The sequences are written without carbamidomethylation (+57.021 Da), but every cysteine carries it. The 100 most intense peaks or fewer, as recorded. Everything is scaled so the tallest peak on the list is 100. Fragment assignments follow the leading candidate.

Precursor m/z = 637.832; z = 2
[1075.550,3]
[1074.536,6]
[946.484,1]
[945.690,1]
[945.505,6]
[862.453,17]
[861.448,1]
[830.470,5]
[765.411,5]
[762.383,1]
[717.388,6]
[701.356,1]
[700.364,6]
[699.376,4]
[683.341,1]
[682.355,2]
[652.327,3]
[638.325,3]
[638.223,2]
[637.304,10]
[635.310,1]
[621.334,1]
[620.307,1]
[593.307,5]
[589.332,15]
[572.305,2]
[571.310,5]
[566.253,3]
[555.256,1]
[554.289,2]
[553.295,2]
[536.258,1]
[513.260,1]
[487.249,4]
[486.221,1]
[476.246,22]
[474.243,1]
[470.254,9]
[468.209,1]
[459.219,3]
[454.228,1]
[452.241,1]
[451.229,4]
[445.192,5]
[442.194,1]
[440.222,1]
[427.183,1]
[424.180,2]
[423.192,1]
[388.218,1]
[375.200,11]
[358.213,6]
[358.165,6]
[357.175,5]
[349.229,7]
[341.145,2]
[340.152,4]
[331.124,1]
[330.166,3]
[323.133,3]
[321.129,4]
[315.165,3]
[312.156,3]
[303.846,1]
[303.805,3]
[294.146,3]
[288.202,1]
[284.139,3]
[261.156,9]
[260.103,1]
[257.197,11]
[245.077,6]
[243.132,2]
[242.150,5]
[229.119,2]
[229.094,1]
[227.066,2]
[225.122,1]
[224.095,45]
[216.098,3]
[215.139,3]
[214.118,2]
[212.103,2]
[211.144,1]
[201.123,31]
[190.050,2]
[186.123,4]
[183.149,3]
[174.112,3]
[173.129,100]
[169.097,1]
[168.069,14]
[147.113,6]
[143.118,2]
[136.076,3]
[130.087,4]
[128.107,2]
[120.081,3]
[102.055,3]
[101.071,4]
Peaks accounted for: {"147.113": "y1", "261.156": "y2", "375.200": "y3", "476.246": "y4", "589.332": "y5", "717.388": "y6", "830.470": "y7", "945.505": "y8", "1074.536": "y9", "201.123": "b2", "330.166": "b3", "445.192": "b4", "130.087": "y1-17", "459.219": "y4-17", "572.305": "y5-17", "699.376": "y6-18", "700.364": "y6-17", "312.156": "b3-18", "427.183": "b4-18", "173.129": "a2", "215.139": "int LT", "216.098": "int TN", "229.094": "int NN", "229.119": "int DL", "242.150": "int LQ", "243.132": "int LQ(+0.98)", "245.077": "int Q(+0.98)D", "357.175": "int DLQ", "486.221": "int Q(+0.98)DLQ", "101.071": "immonium Q"}
Candidates, best first:
1. SLQ(+0.98)DLQLTNNK | confident
Theoretical neutral mass: 1273.6514 Da
Bond coverage: 9 of 10
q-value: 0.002
Taxon: Mus musculus
Order taken from the database: S1-L2

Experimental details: The biological source of the sample is Mus musculus. Protein digestion was performed with trypsin. Tandem mass spectra were obtained on Q Exactive HF.